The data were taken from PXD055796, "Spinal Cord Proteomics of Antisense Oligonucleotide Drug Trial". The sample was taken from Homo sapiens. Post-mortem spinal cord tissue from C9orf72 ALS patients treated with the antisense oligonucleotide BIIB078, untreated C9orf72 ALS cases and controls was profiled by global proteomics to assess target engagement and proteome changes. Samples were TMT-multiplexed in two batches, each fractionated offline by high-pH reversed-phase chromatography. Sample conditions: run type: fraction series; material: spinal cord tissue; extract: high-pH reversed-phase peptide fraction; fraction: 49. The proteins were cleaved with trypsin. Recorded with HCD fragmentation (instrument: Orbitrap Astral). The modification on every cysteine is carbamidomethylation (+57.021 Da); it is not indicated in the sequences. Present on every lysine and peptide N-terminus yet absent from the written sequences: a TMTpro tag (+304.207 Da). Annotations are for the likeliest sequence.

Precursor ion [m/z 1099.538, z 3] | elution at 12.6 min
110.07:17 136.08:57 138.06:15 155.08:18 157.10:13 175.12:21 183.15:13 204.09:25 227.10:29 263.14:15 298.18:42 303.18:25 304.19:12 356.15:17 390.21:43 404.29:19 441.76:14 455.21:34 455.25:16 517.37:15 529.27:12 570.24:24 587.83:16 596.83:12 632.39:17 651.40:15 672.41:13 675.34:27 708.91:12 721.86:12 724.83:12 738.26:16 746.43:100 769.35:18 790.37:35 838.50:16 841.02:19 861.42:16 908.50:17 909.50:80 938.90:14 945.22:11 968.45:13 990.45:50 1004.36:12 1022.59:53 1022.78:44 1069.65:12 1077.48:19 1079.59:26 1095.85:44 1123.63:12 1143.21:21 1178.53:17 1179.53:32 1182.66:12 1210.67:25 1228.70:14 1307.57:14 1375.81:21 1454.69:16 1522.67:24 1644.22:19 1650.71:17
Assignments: 175.12 (y1+), 303.18 (y2+), 390.21 (y3+), 675.34 (y6+), 790.37 (y7+), 990.45 (y9+), 1077.48 (y10+), 1178.53 (y11+), 1307.57 (y12+), 1650.71 (y15+), 938.90 (y17++), 404.29 (b1+), 517.37 (b2+), 632.39 (b3+), 746.43 (b4+), 909.50 (b5+), 1022.59 (b6+), 1123.63 (b7+), 1210.67 (b8+), 529.27 (y5-NH3+), 157.10 (int GV), 227.10 (int PE), 298.18 (int SPL), 356.15 (int PEE), 455.21 (int PEEV), 136.08 (immonium Y)
First choice: VLDNYLTSPLPEEVDETSAEDEGVSQR (prob. 99%)
Modified residues: only the fixed ones | Chemical formula: C134[13C]7H223N33[15N]2O55 | Theoretical neutral mass: 3295.5904 Da | Share of listed intensity explained: 54% | Backbone bonds with an ion: 19 of 26 | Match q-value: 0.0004 | Protein match: Chloride intracellular channel protein 1 (CLIC1, O00299) | Location: 139-165 | Neutral mass: 3295.592 Da